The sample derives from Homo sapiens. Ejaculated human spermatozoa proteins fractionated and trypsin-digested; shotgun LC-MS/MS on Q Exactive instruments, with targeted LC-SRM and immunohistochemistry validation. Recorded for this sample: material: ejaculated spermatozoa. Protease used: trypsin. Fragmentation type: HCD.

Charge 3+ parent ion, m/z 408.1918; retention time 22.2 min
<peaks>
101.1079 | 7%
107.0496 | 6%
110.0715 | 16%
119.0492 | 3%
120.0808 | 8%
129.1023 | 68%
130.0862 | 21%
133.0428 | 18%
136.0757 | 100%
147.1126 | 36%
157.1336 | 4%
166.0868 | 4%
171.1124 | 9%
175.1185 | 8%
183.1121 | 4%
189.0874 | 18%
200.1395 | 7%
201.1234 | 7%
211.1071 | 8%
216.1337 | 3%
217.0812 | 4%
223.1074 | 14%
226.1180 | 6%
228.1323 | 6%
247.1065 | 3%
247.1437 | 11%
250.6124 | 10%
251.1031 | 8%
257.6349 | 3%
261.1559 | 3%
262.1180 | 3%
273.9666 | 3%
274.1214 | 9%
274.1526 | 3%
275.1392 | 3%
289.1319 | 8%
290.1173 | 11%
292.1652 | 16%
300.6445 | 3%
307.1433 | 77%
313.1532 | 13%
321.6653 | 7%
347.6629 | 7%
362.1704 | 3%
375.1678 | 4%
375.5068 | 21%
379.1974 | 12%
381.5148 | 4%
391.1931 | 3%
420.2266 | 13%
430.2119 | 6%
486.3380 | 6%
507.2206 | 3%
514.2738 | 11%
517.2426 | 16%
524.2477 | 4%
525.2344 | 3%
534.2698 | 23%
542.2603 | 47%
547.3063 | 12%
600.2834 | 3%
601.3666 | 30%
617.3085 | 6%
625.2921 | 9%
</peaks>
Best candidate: KYSYM[Oxidation]NIC[Carbamidomethyl]K [confident, 99%]
PTMs: oxidation on M5 and carbamidomethylation on C8 | Monoisotopic mass: 1221.5522 Da | Species: Homo sapiens | Stretches of unproven order: K1-Y2
Explained peaks: [(147.1126, "y1"), (307.1433, "y2"), (420.2266, "y3"), (534.2698, "y4"), (292.1652, "b2"), (379.1974, "b3"), (542.2603, "b4"), (129.1023, "y1-18"), (130.0862, "y1-17"), (289.1319, "y2-18"), (290.1173, "y2-17"), (517.2426, "y4-17"), (617.3085, "y5-64"), (274.1526, "b2-18"), (275.1392, "b2-17"), (362.1704, "b3-17"), (524.2477, "b4-18"), (525.2344, "b4-17"), (101.1079, "a1"), (200.1395, "int. NI-28"), (223.1074, "int. YS-28"), (228.1323, "int. NI"), (251.1031, "int. YS"), (274.1214, "int. IC[Carbamidomethyl]"), (375.1678, "int. M[Oxidation]NI"), (133.0428, "Imm-C(cam)"), (136.0757, "Imm-Y")]